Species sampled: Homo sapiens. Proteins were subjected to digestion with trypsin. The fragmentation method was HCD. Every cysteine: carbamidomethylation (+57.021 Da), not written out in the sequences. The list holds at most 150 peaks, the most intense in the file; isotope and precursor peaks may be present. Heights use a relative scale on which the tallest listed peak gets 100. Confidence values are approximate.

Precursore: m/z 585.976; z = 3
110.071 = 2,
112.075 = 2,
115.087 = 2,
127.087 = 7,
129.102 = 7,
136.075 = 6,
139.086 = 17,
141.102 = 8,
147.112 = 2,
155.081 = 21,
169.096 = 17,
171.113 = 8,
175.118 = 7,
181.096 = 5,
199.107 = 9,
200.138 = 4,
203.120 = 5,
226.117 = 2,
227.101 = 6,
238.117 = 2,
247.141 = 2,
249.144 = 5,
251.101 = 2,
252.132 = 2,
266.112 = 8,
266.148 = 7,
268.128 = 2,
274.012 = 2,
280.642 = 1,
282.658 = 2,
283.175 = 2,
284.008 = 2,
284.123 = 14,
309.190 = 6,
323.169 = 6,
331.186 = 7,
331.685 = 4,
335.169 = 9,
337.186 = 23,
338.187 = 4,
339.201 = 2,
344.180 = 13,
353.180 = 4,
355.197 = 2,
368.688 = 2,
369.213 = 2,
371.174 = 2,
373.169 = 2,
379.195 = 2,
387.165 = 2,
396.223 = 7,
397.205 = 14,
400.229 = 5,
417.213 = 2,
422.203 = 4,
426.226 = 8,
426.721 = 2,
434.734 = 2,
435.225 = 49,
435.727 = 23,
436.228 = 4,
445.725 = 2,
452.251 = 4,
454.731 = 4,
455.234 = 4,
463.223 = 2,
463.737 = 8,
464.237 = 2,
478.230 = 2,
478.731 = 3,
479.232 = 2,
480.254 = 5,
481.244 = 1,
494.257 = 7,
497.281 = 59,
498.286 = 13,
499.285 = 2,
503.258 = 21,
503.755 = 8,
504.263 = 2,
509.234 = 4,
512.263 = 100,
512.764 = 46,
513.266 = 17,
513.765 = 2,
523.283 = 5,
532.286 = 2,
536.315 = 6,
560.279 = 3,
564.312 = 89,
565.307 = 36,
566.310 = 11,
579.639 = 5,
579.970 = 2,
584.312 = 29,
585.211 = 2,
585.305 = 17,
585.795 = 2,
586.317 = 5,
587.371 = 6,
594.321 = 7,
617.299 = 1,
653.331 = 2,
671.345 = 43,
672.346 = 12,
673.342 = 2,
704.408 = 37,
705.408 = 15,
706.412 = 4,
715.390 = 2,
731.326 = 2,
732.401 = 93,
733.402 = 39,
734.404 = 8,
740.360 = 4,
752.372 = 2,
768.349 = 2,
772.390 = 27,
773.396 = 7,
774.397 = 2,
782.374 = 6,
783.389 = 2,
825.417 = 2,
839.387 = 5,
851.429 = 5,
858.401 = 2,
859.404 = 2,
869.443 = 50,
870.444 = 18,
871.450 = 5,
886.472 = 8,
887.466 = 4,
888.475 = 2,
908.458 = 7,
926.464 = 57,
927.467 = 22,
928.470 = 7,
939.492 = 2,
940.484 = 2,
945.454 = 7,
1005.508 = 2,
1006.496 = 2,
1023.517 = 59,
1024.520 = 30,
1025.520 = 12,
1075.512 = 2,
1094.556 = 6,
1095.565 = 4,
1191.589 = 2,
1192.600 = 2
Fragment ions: y1 (175.118); y4 (400.229); y5 (497.281); y5(2+) (249.144); y6 (584.312); y7 (671.345); y8 (772.390); y9 (869.443); y9(2+) (435.225); y10 (926.464); y10(2+) (463.737); y11 (1023.517); y11(2+) (512.263); y12 (1094.556); b2 (227.101); b3 (284.123); b4 (397.205); b5 (494.257); y5-NH3 (480.254); y7-H2O (653.331); y9-H2O (851.429); y10-H2O (908.458); y10-H2O(2+) (454.731); y11-H2O (1005.508); y11-NH3 (1006.496); y11-H2O(2+) (503.258); b3-H2O (266.112); b4-H2O (379.195); a1 (112.075); a2 (199.107); a4 (369.213); PG-CO internal (127.087); PA-CO internal (141.102); PG internal (155.081); PA internal (169.096); GL internal (171.113); APG internal (226.117); PGP internal (252.132); PAP internal (266.148); PAPG internal (323.169); PAPA internal (337.186); GLPA internal (339.201); PGPT internal (353.180); SGLP internal (355.197); PTSS internal (373.169); PAPA internal iso1 (338.187); y9(2+) iso1 (435.727); y9(2+) iso2 (436.228); y10-H2O(2+) iso1 (455.234); y10(2+) iso1 (464.237); y5 iso1 (498.286); y5 iso2 (499.285); y11-H2O(2+) iso1 (503.755); y11(2+) iso1 (512.764); y11(2+) iso2 (513.266); y11(2+) iso3 (513.765); y7 iso1 (672.346); y8 iso1 (773.396); y8 iso2 (774.397); y9 iso1 (870.444); y9 iso2 (871.450); y10 iso1 (927.467); y10 iso2 (928.470); y11 iso1 (1024.520); y11 iso2 (1025.520); y12 iso1 (1095.565)
Ranking:
1. [+42.0106]-PSGLPAPAPGPTSSPGPAR [90%]
Formula: C77H122N22O25
Bond coverage: 14 of 18
From protein: Tetratricopeptide repeat protein 9B (TTC9B, Q8N6N2)
Location: 103-121
Species: Homo sapiens
Stretches of unproven order: P1-S2, A6-P7, G16-A18